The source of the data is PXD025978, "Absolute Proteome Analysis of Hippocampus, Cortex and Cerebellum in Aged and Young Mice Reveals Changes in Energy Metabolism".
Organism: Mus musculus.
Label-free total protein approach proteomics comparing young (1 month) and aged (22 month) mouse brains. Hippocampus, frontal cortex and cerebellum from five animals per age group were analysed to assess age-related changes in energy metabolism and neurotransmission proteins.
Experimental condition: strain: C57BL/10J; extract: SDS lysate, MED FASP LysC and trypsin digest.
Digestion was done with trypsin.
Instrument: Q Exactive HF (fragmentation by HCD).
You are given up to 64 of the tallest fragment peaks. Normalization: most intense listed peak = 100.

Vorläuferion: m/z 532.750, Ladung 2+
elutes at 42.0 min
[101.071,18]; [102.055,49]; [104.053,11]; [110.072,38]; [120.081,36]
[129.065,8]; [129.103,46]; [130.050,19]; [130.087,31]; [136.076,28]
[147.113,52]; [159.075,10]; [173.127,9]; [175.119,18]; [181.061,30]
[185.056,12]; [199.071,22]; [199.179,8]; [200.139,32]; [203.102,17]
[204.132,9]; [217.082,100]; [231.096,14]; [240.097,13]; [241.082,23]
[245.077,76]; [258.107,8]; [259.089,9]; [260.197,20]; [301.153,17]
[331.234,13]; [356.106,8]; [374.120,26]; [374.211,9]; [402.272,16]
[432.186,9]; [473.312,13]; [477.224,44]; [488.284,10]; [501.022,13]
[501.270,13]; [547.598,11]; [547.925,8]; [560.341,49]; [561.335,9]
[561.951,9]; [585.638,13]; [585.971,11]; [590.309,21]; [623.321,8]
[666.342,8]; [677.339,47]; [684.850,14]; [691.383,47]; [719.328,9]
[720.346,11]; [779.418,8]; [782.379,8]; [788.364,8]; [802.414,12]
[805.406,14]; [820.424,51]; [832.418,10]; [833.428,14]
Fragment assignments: 102.055 imm E | 104.053 imm M | 129.103 y1-18 | 130.087 y1-17 | 147.113 y1 | 217.082 a2 | 245.077 b2 | 260.197 y2 | 301.153 int. SAAA | 331.234 y3 | 356.106 b3-18 | 374.120 b3 | 402.272 y4 | 473.312 y5 | 560.341 y6 | 691.383 y7 | 802.414 y8-18 | 820.424 y8
Rank 1: DEEMSAAAIK
Confidence in the match: confident, 99%
Mods: none
Formula: C43H73N11O18S
Theoretical neutral mass: 1063.4856 Da
Matched intensity: 47%
Bonds covered: 8 of 9
Order taken from the database: D1-E2